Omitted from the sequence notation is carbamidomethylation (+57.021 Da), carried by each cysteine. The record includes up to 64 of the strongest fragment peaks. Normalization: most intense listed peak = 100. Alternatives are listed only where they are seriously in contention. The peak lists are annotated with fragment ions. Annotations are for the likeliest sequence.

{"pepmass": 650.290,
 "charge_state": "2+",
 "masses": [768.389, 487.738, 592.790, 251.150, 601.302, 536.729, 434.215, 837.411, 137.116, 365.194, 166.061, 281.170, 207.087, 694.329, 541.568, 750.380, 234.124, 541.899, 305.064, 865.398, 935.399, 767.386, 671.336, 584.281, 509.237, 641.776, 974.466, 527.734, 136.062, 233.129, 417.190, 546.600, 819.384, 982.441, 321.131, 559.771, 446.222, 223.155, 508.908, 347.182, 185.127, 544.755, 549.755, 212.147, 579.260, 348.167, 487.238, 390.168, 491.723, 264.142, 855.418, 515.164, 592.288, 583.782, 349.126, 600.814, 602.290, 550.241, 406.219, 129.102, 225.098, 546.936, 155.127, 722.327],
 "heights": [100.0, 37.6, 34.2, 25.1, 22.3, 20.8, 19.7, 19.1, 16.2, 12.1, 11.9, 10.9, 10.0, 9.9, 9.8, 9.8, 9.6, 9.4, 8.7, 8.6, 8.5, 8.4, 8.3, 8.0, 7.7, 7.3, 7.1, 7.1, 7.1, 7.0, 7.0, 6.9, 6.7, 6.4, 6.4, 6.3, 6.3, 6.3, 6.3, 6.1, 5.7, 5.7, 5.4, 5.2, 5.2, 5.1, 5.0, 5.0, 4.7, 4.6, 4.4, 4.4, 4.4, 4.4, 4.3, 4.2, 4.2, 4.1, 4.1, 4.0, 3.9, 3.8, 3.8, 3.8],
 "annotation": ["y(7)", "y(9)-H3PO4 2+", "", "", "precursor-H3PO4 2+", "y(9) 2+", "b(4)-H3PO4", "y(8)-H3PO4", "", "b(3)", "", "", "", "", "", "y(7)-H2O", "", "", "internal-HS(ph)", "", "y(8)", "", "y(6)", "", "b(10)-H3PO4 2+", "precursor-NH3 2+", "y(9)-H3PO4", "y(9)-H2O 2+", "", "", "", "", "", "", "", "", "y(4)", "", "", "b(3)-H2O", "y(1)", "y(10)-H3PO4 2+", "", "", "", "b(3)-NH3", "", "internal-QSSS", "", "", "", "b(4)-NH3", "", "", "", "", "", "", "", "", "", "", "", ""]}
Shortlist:
* LNHS(ph)PPQSSSR(+10) 0.99
Modifications: phosphorylation on S4 and a heavy SILAC label on R11 | Calculated mass: 1298.5644 Da | Protein match: RNA-binding protein 26 (RBM26, Q5T8P6) | Location: 124-134 | Organism: Homo sapiens | Precursor neutral mass: 1298.565 Da | Order taken from the database: L1-N2, P6-Q7

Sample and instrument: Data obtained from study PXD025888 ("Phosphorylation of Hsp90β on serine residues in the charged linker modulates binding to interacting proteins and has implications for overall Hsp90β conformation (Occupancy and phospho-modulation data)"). Taxon: Homo sapiens. Analysis was carried out on Orbitrap Fusion.